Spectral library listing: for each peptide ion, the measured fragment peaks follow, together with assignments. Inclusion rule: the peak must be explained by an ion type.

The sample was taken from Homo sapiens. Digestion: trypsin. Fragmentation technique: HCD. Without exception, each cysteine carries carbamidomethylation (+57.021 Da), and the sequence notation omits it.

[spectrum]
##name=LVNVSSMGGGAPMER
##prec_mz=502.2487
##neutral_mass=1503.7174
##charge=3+
m/z	Abundance	assignment
101.072	8	internal-GA-CO
102.056	6	imm. E
104.054	28	imm. M
115.051	5	internal-GG
129.066	8	internal-GA
141.103	8	internal-AP-CO
158.093	8	y1-NH3
169.098	13	internal-AP
172.072	13	internal-GGG
175.120	49	y1
185.166	41	a2
186.124	22	internal-VN-CO
201.106	9	internal-PM-CO
213.160	19	b2
214.120	24	internal-VN
229.101	7	internal-PM
266.632	56	y4++
283.141	6	internal-GGAP
287.136	6	y2-NH3
304.162	10	y2
327.203	20	b3
435.204	20	y3
515.229	12	y4-NH3
532.257	100	y4
660.313	11	y6
717.334	13	y7
774.356	36	y8
Confidence: 0.99

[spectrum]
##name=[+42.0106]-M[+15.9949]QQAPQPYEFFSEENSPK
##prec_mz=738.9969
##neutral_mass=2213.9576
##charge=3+
m/z	Abundance	assignment
120.082	100	imm. F
129.103	10	y1-H2O
136.076	16	imm. Y
147.113	18	y1
190.054	56	b1
226.120	27	internal-PQ
233.129	17	internal-PY-CO
235.108	12	internal-FS
244.166	10	y2
257.125	27	internal-QQ
261.124	11	internal-PY
318.114	10	b2
328.162	12	internal-QQA
390.167	29	internal-PYE
446.172	25	b3
517.209	80	b4
574.283	9	y5
615.281	16	internal-PQPYE
703.323	13	y6
737.336	32	y12++
742.324	10	b6
790.360	57	y7
849.890	25	y14++
850.394	34	y14++ 13C
885.415	16	y15++
937.431	34	y8
1004.966	12	y17-NH3++
1084.500	34	y9
1213.534	22	y10
1473.663	27	y12
1474.670	29	y12 13C
Confidence: 0.99

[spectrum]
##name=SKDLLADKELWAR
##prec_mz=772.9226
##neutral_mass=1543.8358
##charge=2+
m/z	Abundance	assignment
175.119	15	y1
198.124	4	b2-H2O
199.107	5	b2-NH3
201.123	4	internal-DL-CO
216.134	21	b2
229.116	10	internal-DL
244.128	2	internal-KD
246.156	8	y2
313.149	12	b3-H2O
331.160	30	b3
342.203	8	internal-DLL
413.237	4	internal-DLLA
416.250	9	a4
426.235	4	b4-H2O
432.235	13	y3
444.245	29	b4
470.296	2	internal-KDLL
494.763	2	y8++
529.334	12	a5
539.317	5	b5-H2O
545.319	17	y4
551.309	7	y9++
557.327	18	b5
600.374	2	a6
607.846	17	y10++
610.358	2	b6-H2O
628.362	11	b6
656.352	2	y5-H2O
665.359	42	y11++
674.360	21	y5
729.407	5	y12++
729.910	5	y12++ 13C
743.390	16	b7
763.920	16	parent-H2O++
764.418	19	parent-H2O++ 13C
802.455	49	y6
871.489	2	b8
917.481	43	y7
971.488	2	y8-NH3
988.518	100	y8
1000.525	4	b9
1101.603	60	y9
1113.617	5	b10
1214.688	20	y10
1329.714	24	y11
1370.733	2	b12
1371.744	2	b12 13C
Confidence: 0.99

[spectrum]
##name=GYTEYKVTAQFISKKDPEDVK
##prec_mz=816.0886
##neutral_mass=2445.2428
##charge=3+
m/z	Abundance	assignment
120.081	6	imm. F
129.102	30	y1-H2O
130.086	11	y1-NH3
136.076	9	imm. Y
147.113	17	y1
193.098	16	a2
199.108	2	internal-PE-CO
213.087	2	internal-DP
216.134	3	internal-SK
221.093	7	b2
227.102	2	internal-PE
228.171	9	y2-H2O
231.099	2	internal-TE
246.181	63	y2
292.165	3	internal-YK
304.129	8	b3-H2O
322.140	6	b3
342.128	11	internal-DPE
361.208	8	y3
394.163	2	internal-YTE
433.172	9	b4-H2O
441.200	9	internal-PEDV
451.183	3	b4
586.253	4	a5
587.305	100	y5
596.236	3	b5-H2O
614.248	7	b5
702.331	10	y6
830.427	10	y7
841.411	7	b7
852.964	3	y15++
921.481	3	b16-H2O++
930.483	10	b16++
998.551	3	y17++
1045.551	9	y9
1101.041	17	b19++
1141.549	6	b10
1401.710	3	b12
Confidence: 0.99